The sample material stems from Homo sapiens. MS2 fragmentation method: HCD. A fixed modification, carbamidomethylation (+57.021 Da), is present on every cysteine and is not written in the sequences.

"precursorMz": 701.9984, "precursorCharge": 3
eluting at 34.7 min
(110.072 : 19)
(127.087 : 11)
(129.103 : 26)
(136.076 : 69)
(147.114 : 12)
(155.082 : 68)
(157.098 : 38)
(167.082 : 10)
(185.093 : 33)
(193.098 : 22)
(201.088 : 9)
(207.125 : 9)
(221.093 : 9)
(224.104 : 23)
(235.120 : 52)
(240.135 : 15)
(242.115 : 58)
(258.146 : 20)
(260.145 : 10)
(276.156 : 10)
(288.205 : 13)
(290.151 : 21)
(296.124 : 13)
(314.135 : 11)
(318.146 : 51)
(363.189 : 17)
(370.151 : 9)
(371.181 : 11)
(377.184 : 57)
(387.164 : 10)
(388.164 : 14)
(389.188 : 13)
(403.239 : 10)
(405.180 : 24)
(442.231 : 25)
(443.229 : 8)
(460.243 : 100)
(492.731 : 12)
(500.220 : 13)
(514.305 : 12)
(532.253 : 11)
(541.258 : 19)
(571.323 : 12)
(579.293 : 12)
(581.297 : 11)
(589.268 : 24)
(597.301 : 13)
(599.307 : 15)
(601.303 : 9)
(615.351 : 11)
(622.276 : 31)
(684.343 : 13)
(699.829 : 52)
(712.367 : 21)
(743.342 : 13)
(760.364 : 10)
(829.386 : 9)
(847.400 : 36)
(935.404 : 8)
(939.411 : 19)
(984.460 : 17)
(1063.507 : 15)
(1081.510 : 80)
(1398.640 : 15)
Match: SPGYLTSPGYPHSYHPSEK, probability 0.99
PTMs: none; Calculated mass: 2102.9698 Da; Share of listed intensity explained: 83%; Cleavages seen: 14 of 18; Protein: Neuropilin-1 (NRP1, O14786); Taxon: Homo sapiens
Assigned peaks:
460.243,y4
1081.510,y9
136.076,immonium Y
155.082,int. PG
242.115,b3
377.184,a4
235.120,int. PH
699.829,y12++
318.146,int. PGY
157.098,a2
847.400,y7
185.093,b2
622.276,int. PHSYH
129.103,y1-H2O
442.231,y4-H2O
405.180,b4
224.104,b3-H2O
193.098,int. GY-CO
290.151,y5-H2O++
258.146,y2-H2O
541.258,y9++
110.072,immonium H
984.460,y8
363.189,y3
1063.507,y9-H2O
1398.640,y12
388.164,int. HSY
296.124,int. PSE-H2O
743.342,y13++
597.301,y5
147.114,y1
579.293,y5-H2O
492.731,y8++
127.087,int. PG-CO
314.135,int. PSE
532.253,y9-H2O++
387.164,b4-H2O
167.082,b2-H2O
760.364,y6
276.156,y2
601.303,b6-H2O
370.151,int. HSY-H2O
221.093,int. GY
207.125,int. PH-CO
829.386,y7-H2O